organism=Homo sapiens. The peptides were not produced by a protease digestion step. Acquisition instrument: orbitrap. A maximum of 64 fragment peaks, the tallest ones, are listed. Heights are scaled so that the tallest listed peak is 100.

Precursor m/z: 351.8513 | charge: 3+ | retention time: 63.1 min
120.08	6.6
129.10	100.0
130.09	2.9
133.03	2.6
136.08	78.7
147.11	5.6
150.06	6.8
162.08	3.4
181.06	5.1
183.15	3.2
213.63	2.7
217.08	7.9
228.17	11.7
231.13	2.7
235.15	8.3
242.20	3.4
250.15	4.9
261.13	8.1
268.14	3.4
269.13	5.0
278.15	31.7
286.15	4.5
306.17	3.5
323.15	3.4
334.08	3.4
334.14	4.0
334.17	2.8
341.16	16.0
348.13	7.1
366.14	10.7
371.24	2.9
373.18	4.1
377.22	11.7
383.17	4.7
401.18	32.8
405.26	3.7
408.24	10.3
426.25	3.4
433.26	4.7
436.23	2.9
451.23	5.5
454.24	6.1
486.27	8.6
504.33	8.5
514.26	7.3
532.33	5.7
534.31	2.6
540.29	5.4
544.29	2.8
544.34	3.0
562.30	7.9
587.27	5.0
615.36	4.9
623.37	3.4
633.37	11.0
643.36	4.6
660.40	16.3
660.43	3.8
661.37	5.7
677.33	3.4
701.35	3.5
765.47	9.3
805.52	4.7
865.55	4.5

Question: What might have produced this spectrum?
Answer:
1) DERIYVKM (99%)

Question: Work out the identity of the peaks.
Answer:
136.08 → immonium Y
401.18 → b3
278.15 → y2
377.22 → y3
486.27 → a4
261.13 → y2-NH3
217.08 → a2
562.30 → int ERIY
514.26 → b4
150.06 → y1
532.33 → int RIYV
540.29 → y4
433.26 → int RIY
383.17 → b3-H2O
373.18 → a3
677.33 → b5

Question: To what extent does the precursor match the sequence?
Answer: -0.4 ppm, based on a calculated m/z of 351.8514.

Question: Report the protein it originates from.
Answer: U6 snRNA-associated Sm-like protein LSm3 (LSM3, P62310), residues 26 to 33.

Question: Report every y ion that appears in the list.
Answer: y1, y2, y3 and y4.